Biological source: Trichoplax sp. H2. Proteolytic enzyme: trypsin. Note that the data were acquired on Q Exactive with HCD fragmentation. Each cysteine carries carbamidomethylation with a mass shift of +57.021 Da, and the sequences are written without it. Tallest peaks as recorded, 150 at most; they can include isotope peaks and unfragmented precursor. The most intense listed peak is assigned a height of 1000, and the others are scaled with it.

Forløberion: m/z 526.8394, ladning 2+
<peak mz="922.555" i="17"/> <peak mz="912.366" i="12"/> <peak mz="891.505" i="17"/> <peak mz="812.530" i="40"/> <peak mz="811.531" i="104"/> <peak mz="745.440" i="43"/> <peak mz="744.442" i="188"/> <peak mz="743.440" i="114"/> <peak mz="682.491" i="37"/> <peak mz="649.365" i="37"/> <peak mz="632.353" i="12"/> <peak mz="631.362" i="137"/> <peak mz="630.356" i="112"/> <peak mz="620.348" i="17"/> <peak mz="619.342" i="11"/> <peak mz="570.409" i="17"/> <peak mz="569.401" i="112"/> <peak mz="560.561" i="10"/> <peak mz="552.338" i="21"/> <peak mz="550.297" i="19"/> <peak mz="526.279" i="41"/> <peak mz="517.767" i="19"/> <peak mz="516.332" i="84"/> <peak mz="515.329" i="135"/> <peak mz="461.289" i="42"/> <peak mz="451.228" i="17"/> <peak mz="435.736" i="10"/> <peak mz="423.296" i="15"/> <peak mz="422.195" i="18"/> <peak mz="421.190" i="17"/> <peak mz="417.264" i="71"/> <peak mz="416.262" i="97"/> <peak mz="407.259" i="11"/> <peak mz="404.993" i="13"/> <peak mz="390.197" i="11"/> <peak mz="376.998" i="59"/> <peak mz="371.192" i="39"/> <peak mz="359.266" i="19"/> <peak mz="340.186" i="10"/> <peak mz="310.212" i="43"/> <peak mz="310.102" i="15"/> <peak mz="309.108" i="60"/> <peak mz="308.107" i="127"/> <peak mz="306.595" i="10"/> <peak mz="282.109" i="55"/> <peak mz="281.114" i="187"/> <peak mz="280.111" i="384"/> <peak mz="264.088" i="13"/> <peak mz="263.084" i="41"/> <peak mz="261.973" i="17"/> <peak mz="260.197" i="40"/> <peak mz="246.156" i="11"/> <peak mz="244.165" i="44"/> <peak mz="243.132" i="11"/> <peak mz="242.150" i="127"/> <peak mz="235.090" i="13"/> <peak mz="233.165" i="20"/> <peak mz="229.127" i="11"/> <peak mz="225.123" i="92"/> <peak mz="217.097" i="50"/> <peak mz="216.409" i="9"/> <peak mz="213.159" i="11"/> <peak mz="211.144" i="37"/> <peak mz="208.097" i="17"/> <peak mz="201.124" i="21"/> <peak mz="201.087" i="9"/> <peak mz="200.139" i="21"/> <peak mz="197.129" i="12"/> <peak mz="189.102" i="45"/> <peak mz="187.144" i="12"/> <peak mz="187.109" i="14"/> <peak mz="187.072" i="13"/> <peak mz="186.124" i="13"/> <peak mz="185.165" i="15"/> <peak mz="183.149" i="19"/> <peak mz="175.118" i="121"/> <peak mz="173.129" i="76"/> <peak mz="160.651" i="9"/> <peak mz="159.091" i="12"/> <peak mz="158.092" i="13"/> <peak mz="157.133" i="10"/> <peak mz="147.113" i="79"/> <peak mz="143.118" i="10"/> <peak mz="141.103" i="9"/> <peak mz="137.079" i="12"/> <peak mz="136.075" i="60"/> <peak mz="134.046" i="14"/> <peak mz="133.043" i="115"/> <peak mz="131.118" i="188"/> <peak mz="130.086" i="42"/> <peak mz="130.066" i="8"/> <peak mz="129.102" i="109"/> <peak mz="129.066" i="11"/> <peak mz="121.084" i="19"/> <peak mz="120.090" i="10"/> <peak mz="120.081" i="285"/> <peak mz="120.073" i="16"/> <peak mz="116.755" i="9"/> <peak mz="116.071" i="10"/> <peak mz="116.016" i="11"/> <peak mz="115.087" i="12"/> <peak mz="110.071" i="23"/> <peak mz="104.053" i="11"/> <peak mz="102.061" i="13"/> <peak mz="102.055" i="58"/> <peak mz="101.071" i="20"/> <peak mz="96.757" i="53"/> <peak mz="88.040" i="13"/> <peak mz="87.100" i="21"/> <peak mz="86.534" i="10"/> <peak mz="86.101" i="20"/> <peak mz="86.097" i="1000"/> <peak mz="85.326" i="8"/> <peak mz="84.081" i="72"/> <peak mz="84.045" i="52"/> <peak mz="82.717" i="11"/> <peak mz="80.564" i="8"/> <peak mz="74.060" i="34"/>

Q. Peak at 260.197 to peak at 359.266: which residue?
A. Gap 99.069: valine (V), residue mass 99.068.

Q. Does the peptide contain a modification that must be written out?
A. No, none.

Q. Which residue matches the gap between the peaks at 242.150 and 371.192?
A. A residue mass of 129.043, that of glutamate (E), matches the observed gap of 129.042.

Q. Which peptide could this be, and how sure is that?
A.
1. LQELPIVIK, probability 0.99

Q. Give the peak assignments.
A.
147.11: y1
260.20: y2
359.27: y3
569.40: y5
682.49: y6
811.53: y7
242.15: b2
371.19: b3
129.10: y1-18
130.09: y1-17
922.56: y8-17
461.29: y8-18(2+)
225.12: b2-17
310.21: internal PIV
340.19: internal ELP
423.30: internal LPIV
84.05: imm(E-18)
84.08: imm(K-17)
86.10: imm(L/I)
101.07: imm(Q)
102.06: imm(E)
87.10: imm(L/I) isotope
570.41: y5 isotope
812.53: y7 isotope
Probably mixed in: CFLDVGLAR, 2+, precursor 525.77. Ions: y1 175.12, y2 246.16, b2 308.11, y4 416.26, b3 421.19, y5 515.33, y6 630.36, y7 743.44